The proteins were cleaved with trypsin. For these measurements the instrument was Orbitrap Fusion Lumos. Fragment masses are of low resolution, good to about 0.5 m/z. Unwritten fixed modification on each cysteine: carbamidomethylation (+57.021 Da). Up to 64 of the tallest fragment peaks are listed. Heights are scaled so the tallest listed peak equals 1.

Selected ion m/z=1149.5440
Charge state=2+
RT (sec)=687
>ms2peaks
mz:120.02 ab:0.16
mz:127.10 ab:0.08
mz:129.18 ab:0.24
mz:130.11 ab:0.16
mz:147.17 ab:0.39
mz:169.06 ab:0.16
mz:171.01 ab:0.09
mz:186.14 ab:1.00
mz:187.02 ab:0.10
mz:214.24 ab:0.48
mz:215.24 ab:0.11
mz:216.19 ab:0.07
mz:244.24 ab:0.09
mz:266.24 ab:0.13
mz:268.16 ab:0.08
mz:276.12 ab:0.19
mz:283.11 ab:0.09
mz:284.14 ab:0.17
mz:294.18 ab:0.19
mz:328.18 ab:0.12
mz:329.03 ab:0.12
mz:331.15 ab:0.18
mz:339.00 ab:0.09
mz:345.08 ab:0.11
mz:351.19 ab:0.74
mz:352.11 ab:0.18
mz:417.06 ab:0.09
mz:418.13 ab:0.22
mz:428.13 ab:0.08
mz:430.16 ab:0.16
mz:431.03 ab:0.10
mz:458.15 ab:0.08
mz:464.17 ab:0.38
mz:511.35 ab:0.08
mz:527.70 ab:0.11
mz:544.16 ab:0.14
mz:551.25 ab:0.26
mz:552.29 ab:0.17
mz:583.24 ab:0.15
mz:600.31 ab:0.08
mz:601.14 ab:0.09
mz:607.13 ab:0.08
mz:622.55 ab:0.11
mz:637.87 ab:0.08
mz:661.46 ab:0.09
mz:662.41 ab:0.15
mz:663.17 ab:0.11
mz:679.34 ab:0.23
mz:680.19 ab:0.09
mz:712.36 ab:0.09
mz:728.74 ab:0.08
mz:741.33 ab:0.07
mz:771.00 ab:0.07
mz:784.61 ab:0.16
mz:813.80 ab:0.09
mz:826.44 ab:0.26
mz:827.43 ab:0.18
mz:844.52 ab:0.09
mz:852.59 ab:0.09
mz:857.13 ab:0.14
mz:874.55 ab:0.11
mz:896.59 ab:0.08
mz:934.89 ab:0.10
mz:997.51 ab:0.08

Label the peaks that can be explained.
147.17: y1, 294.18: y2, 351.19: y3, 464.17: y4, 551.25: y5, 679.34: y6, 826.44: y7, 934.89: y16++, 214.24: b2, 430.16: b4, 544.16: b5, 129.18: y1-H2O, 276.12: y2-H2O, 283.11: b3-H2O, 284.14: b3-NH3, 741.33: b7-H2O, 186.14: a2, 120.02: imm(F), 352.11: y3 isotope, 680.19: y6 isotope

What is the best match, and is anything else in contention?
NVSENSQDYQHGIFQSIGFK
Certainty: 99%

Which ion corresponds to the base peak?
At m/z 186.14: a2, corresponding to the first 2 residues (NV), charge 1+, minus CO.

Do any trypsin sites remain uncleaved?
Count: 0.

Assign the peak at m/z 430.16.
The peak at m/z 430.16 is b4: the first 4 residues (NVSE), charge 1+.